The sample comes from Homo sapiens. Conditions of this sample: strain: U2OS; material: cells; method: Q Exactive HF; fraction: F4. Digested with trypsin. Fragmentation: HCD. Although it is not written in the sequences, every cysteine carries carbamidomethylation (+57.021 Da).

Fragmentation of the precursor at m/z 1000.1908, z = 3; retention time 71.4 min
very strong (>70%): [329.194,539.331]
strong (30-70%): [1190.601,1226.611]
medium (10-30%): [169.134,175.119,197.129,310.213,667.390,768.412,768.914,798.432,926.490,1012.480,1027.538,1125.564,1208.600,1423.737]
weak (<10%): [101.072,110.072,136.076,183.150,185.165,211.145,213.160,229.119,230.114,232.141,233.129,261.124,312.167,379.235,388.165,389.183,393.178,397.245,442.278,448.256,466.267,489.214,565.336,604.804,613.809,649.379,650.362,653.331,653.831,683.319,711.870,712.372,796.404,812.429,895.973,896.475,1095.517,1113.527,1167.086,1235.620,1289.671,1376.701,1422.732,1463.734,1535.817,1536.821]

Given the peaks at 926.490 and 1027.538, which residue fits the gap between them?
Here the gap is 101.048, a match for threonine (T) with its residue mass of 101.048.

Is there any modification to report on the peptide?
No modification to report.

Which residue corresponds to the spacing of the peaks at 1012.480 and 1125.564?
The peaks are 113.084 apart, matching leucine or isoleucine (L/I) with residue mass 113.084.

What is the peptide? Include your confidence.
LPPTNCISELTPVISSVYTQMQPLPGR
Match probability: 0.98

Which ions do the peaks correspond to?
175.119 -> y1 | 232.141 -> y2 | 329.194 -> y3 | 442.278 -> y4 | 539.331 -> y5 | 667.390 -> y6 | 798.432 -> y7 | 926.490 -> y8 | 1027.538 -> y9 | 1190.601 -> y10 | 1289.671 -> y11 | 1376.701 -> y12 | 1463.734 -> y13 | 211.145 -> b2 | 683.319 -> b6 | 796.404 -> b7 | 1012.480 -> b9 | 1125.564 -> b10 | 1226.611 -> b11 | 1422.732 -> b13 | 1535.817 -> b14 | 312.167 -> y3-NH3 | 650.362 -> y6-NH3 | 1208.600 -> b11-H2O | 183.150 -> a2 | 768.412 -> a7 | 169.134 -> PV-CO internal | 185.165 -> VI-CO internal | 197.129 -> PV internal | 213.160 -> VI internal | 230.114 -> TQ internal | 310.213 -> PVI internal | 388.165 -> NCI internal | 393.178 -> YTQ internal | 397.245 -> PVIS internal | 489.214 -> TNCI internal | 101.072 -> immonium Q | 136.076 -> immonium Y | 1423.737 -> b13 iso1 | 1536.821 -> b14 iso1

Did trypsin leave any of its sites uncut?
No site was missed.

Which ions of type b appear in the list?
b2, b6, b7, b9, b10, b11, b13 and b14.

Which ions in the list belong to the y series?
y1, y2, y3, y4, y5, y6, y7, y8, y9, y10, y11, y12 and y13.